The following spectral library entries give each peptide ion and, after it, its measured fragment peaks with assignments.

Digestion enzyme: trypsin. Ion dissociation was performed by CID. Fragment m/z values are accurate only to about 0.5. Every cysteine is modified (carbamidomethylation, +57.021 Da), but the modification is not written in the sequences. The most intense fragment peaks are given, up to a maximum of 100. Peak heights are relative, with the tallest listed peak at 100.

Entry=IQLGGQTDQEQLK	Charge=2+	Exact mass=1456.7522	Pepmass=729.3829
225.04/5 <b2-NH3>
242.08/20 <b2>
355.11/11 <b3>
395.06/4
397.17/10
452.95/15
517.21/9 <y4>
525.28/5
526.22/6
539.81/4
541.11/5
543.29/35 <y10-H2O 2+>
548.47/4
549.88/5
552.37/4
564.61/4
578.94/6
595.90/7
597.35/8 <b6>
600.08/13
603.40/5
608.88/71 <y11 2+>
609.76/4
615.59/5
620.38/5
621.28/4
626.91/5
627.72/7
628.53/5
630.18/4
634.21/4
636.28/4
637.35/4
639.04/5
645.34/9 <y5>
646.28/5
647.09/9
648.10/5
655.46/5
664.01/9 <y12-H2O 2+>
672.01/27
672.80/10
673.46/9
674.68/5
675.59/5
676.54/14
677.61/8
678.35/7
679.28/4
680.21/10
680.96/39
685.19/7
687.60/5
688.56/8
692.80/6
694.32/28
695.14/15
695.92/9
696.92/6
698.07/8
701.42/4
702.65/10
703.42/6
707.97/8
709.17/7
710.51/11
711.57/47
712.31/33
713.19/9
716.92/7
718.94/6
720.14/31 <prec-H2O 2+>
720.88/35
722.58/4
760.40/16 <y6>
761.38/5 <y6 iso1>
813.36/7 <b8>
827.44/6
861.43/26 <y7>
862.37/9 <y7 iso1>
895.10/4
912.62/15
913.62/5
941.45/4 <b9>
989.46/8 <y8>
1005.53/16
1006.46/12
1007.39/4
1028.41/4 <y9-H2O>
1046.49/16 <y9>
1047.37/6 <y9 iso1>
1070.58/6 <b10>
1103.50/58 <y10>
1104.57/24 <y10 iso1>
1198.58/6
1199.55/8 <y11-NH3>
1216.60/100 <y11>
1217.61/40 <y11 iso1>
1311.60/11 <b12>
1312.66/7 <b12 iso1>
Probability: 0.99

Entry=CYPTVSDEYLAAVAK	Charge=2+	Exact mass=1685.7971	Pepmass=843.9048
296.10/7 <a2>
324.06/5 <b2>
382.04/3
410.08/5
414.15/4
428.19/4
476.16/3
499.25/5
509.19/3
527.30/15
531.21/3
548.04/3
581.30/4
602.26/3
603.26/5 <b5-H2O>
621.17/4 <b5>
626.51/4
650.74/4
673.64/4
682.50/41 <y13 2+>
683.46/3
684.37/3
712.29/4
719.51/3
727.92/3
731.21/3
735.41/3 <y7>
738.51/5
745.83/3
748.21/4
751.38/7
752.38/3
754.37/4
755.33/6
757.43/3
761.38/6
766.18/3
770.38/3
771.42/3
772.39/5
774.19/3
779.91/4
782.13/4
783.32/4
790.07/5
791.55/3
792.49/3
793.16/3
794.15/4
794.90/9
795.76/4
800.42/8
802.47/5
803.19/5
805.43/4
806.44/3
807.46/3
808.20/10
809.00/7
810.53/5
811.47/4
812.48/5
813.36/3
814.61/5
815.67/3
816.48/7
817.51/6
818.56/5
819.42/3
822.35/4
823.60/4
825.76/19
826.68/21
827.50/6
829.30/3
830.61/3
831.43/5
834.97/29 <prec-H2O 2+>
864.47/4 <y8>
921.13/3
925.53/3
933.45/12
938.45/4
939.47/3
955.35/7
979.43/4 <y9>
1064.46/4
1066.49/27 <y10>
1067.53/7 <y10 iso1>
1143.45/3
1161.57/100
1162.54/12
1163.81/4
1165.59/6 <y11>
1260.59/4
1363.70/41 <y13>
1364.76/16 <y13 iso1>
1365.62/3
1375.68/3
1469.63/3 <b13>
Probability: 0.99

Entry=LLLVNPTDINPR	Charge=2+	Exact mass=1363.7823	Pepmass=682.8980
227.16/12 <b2>
272.19/6 <y2>
283.10/13
311.07/21
340.17/20 <b3>
386.18/10 <y3>
411.22/7 <a4>
424.18/23
425.16/5
439.22/17 <b4>
440.23/6 <b4 iso1>
454.07/13
454.94/8
467.21/6
470.98/49
472.04/16
499.41/10 <y4>
525.21/6 <a5>
527.39/28
528.36/7
530.18/6
536.15/13
548.97/12
553.37/15 <b5>
554.24/6 <b5 iso1>
561.20/6
569.58/20
583.32/9
588.31/8
590.51/7
593.09/6
601.12/10
616.39/11
617.32/15
629.49/7
630.38/12
632.21/5
633.36/6 <b6-NH3>
635.66/6
636.76/10
637.97/14
641.39/9
643.85/6
646.42/11
647.58/23
648.45/23
649.42/7
650.62/10
656.21/16
658.63/5
659.28/18
660.34/10
662.24/75
663.06/11
664.29/25
665.33/39
666.30/72
667.50/13
670.28/5
671.06/12
672.03/9
673.09/16
674.09/42 <prec-H2O 2+>
675.05/9
700.86/5
716.35/6
720.71/6
728.99/13
729.92/9
748.37/6
754.71/6
773.44/12
787.00/10
793.61/8
812.40/100 <y7>
813.45/29 <y7 iso1>
824.43/12
848.09/56
849.00/15
853.28/8
858.43/7
902.34/6
913.70/8
914.56/36
915.40/11
926.44/88 <y8>
927.43/21 <y8 iso1>
933.54/6
940.50/77
941.45/63
942.47/12
949.71/39
950.61/26
951.49/6
978.36/7
979.58/10 <b9>
1025.53/20 <y9>
1026.50/6 <y9 iso1>
1093.59/6 <b10>
1138.56/9 <y10>
Probability: 0.99